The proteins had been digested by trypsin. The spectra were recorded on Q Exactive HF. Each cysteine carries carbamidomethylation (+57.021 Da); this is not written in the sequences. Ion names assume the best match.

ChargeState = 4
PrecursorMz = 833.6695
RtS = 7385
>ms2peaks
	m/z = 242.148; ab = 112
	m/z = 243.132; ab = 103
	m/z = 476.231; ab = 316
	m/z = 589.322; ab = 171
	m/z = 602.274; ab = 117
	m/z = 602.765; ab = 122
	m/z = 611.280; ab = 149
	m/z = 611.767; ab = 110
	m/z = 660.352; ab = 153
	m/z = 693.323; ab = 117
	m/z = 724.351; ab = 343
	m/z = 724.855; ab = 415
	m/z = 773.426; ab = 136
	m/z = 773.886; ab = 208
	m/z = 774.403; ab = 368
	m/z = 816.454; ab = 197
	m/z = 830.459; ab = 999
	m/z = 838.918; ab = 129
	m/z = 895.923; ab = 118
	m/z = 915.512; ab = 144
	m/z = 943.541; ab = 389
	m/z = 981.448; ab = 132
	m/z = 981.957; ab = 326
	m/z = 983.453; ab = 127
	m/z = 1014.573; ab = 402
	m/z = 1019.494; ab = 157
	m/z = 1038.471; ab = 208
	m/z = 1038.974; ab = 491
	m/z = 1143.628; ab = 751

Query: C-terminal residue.
Lysine [K].

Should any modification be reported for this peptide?
None.

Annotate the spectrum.
internal AIG: 242.15
internal IE: 243.13
y4: 476.23
y5: 589.32
b10-H2O++: 602.27
b10-NH3++: 602.77
b10++: 611.28
y6: 660.35
b12++: 724.35
b12++ 13C: 724.86
y7: 773.43
b13++: 773.89
y8: 830.46
b15++: 895.92
y9: 943.54
b17++: 981.45
b8: 983.45
y10: 1014.57
b18++: 1038.47
b18++ 13C: 1038.97
y11: 1143.63

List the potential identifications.
#1 ARYDAYGWHTILVEDGNNIEAIGLAIEEAK, 99%